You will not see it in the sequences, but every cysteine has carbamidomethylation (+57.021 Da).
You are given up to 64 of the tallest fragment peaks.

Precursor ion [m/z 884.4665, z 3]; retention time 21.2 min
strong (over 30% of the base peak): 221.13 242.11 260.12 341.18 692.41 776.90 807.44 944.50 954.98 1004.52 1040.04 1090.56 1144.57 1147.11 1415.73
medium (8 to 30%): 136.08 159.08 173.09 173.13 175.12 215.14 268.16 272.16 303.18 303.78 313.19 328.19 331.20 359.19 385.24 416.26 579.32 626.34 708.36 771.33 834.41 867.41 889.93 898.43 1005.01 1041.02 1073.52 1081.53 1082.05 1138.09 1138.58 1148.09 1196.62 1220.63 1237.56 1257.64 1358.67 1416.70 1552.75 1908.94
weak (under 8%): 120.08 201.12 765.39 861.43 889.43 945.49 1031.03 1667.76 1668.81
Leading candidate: TGTVLTAVLQDHGTLAEHDIYIAGR
Probability: 99%
Other contenders: none
Modified residues: none
Elemental formula: C116H187N33O38
Calculated monoisotopic mass: 2650.3715 Da
Explained intensity: 78%
Bonds covered: 21 of 24
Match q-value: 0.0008
Measured neutral mass: 2650.378 Da
Order taken from the database: T1-G2, G13-T14, A23-G24
Peak annotations: 175.12 -> y1 | 303.18 -> y3 | 416.26 -> y4 | 579.32 -> y5 | 692.41 -> y6 | 807.44 -> y7 | 944.50 -> y8 | 1073.52 -> y9 | 1144.57 -> y10 | 1257.64 -> y11 | 1415.73 -> y13 | 708.36 -> y13²⁺ | 776.90 -> y14²⁺ | 834.41 -> y15²⁺ | 898.43 -> y16²⁺ | 1908.94 -> y17 | 954.98 -> y17²⁺ | 1004.52 -> y18²⁺ | 1040.04 -> y19²⁺ | 1090.56 -> y20²⁺ | 1147.11 -> y21²⁺ | 1196.62 -> y22²⁺ | 159.08 -> b2 | 260.12 -> b3 | 359.19 -> b4 | 889.43 -> y16-H2O²⁺ | 889.93 -> y16-NH3²⁺ | 1031.03 -> y19-H2O²⁺ | 1082.05 -> y20-NH3²⁺ | 1138.09 -> y21-H2O²⁺ | 1138.58 -> y21-NH3²⁺ | 242.11 -> b3-H2O | 341.18 -> b4-H2O | 626.34 -> b7-H2O | 331.20 -> a4 | 173.09 -> int. TA | 173.13 -> int. TV-CO | 201.12 -> int. TV | 215.14 -> int. LT | 272.16 -> int. TAV | 385.24 -> int. VLTA | 136.08 -> Imm-Y

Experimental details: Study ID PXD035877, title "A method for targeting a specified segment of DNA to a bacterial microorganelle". The material is from Escherichia coli. Conditions of this sample: strain: JW0336 (Keio collection, lacI deletion); material: affinity-purified Pdu microcompartments; treatment: L-arabinose induction; dose: 0.4% L-arabinose; time: 1 h induction; medium: M9 minimal medium with 0.2% glucose; extract: SDS-PAGE gel band tryptic digest; method: nanoLC C18, solariX XR FT-ICR, HCD MS/MS. Cleaved with trypsin. Fragmentation method: HCD.